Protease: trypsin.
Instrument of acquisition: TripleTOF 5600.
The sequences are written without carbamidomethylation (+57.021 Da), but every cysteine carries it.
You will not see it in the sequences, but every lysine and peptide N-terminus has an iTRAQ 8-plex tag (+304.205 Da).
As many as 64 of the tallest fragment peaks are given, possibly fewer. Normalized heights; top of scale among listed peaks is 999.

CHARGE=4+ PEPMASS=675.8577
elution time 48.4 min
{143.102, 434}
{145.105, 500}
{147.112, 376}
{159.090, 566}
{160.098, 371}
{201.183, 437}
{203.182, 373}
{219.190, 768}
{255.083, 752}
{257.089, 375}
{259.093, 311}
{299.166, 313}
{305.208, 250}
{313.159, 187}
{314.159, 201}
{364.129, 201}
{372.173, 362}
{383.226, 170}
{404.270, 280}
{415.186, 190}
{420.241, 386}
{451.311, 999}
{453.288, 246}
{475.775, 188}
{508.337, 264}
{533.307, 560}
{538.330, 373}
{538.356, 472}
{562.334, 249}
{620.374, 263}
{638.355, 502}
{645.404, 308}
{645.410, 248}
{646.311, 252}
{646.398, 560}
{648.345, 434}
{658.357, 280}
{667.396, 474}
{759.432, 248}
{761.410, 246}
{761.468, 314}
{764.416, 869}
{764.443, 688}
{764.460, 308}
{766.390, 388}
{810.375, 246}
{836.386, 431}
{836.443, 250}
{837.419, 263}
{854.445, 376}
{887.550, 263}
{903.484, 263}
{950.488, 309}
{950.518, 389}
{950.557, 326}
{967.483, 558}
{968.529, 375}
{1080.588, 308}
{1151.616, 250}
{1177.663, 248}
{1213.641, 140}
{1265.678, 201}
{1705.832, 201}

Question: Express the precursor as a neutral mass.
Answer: Result 2699.402 Da; calc: (m/z − 1.00728) × 4.

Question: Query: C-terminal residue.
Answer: K, lysine.

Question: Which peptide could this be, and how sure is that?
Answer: FGEN(+0.98)TIIANIDTGVWPESK
Probability correct: 0.90

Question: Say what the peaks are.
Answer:
159.090  W immonium
451.311  y1
475.775  y5^2
538.356  y2
638.355  b3
667.396  y3
764.443  y4
950.488  b6-NH3
950.518  y5
1080.588  b7
1151.616  b8
1265.678  b9

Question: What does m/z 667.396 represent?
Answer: At m/z 667.396: y3, corresponding to the last 3 residues (ESK), charge 1+.

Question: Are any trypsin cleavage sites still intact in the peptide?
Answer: None.